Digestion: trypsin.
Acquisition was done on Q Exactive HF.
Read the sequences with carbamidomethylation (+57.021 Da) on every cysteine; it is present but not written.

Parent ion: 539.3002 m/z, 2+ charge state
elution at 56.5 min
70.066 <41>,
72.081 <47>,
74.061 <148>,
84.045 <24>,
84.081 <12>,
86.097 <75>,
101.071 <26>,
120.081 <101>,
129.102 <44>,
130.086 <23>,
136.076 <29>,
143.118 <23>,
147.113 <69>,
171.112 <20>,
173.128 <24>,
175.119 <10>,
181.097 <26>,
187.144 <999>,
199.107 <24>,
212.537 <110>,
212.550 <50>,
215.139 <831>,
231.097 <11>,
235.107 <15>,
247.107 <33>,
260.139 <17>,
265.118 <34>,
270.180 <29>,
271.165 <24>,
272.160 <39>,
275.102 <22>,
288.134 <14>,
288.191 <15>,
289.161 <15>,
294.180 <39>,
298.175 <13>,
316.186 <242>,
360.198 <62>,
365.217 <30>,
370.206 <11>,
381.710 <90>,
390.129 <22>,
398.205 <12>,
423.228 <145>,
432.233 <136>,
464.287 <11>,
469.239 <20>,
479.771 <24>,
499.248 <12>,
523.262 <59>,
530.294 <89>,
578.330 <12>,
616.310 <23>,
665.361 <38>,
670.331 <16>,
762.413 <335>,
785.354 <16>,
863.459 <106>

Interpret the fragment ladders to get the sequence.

Precursor m/z 539.3002 at 2+ works out to 1076.586 Da neutral mass.

y series, read from the C-terminus, beginning at water plus a proton (19.018):
y1 147.113: +128.095 = K
y2 294.180: +147.067 = F
y3 365.217: +71.037 = A
y4 464.287: +99.070 = V
y5 578.330: +114.043 = N
y6 665.361: +87.031 = S
y7 762.413: +97.052 = P
y8 863.459: +101.046 = T
Last y ion to whole peptide (MH+): 214.13 = a gap consistent with L/I + T

b ions: N-terminus first, starting mass one proton (1.007):
b2 215.139: +214.132 = a gap consistent with L/I + T
b3 316.186: +101.047 = T

The steps fix [gap 214.132]TPSNVAFK, where a mass stands for residues that they leave open.

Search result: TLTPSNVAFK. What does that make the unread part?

214.132 = TL (calculated 214.132)
Whole peptide: calculated 1076.587 Da, measured 1076.586.

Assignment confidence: 99%
Fragment matches:
| m/z | ion |
|---|---|
| 70.07 | imm. P |
| 72.08 | imm. V |
| 74.06 | a1 |
| 84.08 | imm. K-NH3 |
| 86.10 | imm. L/I |
| 120.08 | imm. F |
| 129.10 | y1-H2O |
| 130.09 | y1-NH3 |
| 143.12 | int VA-CO |
| 147.11 | y1 |
| 171.11 | int VA |
| 181.10 | int TP-H2O |
| 187.14 | a2 |
| 199.11 | int TP |
| 215.14 | b2 |
| 288.19 | a3 |
| 294.18 | y2 |
| 298.18 | b3-H2O |
| 316.19 | b3 |
| 365.22 | y3 |
| 381.71 | y7++ |
| 398.21 | int PSNV |
| 423.23 | y8-H2O++ |
| 432.23 | y8++ |
| 464.29 | y4 |
| 469.24 | int PSNVA |
| 479.77 | y9-H2O++ |
| 530.29 | precursor-H2O++ |
| 578.33 | y5 |
| 616.31 | int PSNVAF |
| 665.36 | y6 |
| 762.41 | y7 |
| 863.46 | y8 |